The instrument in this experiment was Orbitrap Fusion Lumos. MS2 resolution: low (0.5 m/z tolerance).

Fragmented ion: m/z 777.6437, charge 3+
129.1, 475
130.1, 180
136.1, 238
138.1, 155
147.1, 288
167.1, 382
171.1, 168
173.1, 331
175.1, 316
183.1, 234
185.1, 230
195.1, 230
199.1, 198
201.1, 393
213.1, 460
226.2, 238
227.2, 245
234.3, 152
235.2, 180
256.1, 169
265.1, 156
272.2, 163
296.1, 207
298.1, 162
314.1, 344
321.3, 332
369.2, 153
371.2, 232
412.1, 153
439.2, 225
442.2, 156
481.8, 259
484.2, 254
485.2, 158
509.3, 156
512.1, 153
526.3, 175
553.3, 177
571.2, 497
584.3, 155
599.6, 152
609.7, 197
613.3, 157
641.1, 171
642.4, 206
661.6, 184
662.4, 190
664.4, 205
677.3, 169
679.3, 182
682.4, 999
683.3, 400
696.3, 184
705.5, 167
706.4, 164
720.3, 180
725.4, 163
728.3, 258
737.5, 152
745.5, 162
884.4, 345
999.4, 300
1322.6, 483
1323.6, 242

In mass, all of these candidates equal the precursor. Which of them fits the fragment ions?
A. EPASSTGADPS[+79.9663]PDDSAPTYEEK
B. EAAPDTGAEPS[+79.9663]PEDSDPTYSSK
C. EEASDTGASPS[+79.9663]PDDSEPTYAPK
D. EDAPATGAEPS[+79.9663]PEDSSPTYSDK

Choice B (EAAPDTGAEPS[+79.9663]PEDSDPTYSSK). b and y ions that find a matching peak: 4 for A, 14 for B, 1 for C and 10 for D.

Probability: 90%
Other possibilities: EAAPDT[+79.9663]GAEPSPEDSDPTYSSK (confidence 10%)
Assigned peaks (top candidate): 147.1 = y1; 234.3 = y2; 321.3 = y3; 682.4 = y6; 884.4 = y8; 999.4 = y9; 613.3 = y11^2; 745.5 = y13^2; 201.1 = b2; 272.2 = b3; 369.2 = b4; 642.4 = b7; 129.1 = y1-18; 183.1 = b2-18; 553.3 = b12-98^2; 173.1 = a2; 484.2 = y4 or b5; 136.1 = immonium Y; 683.3 = y6 M+1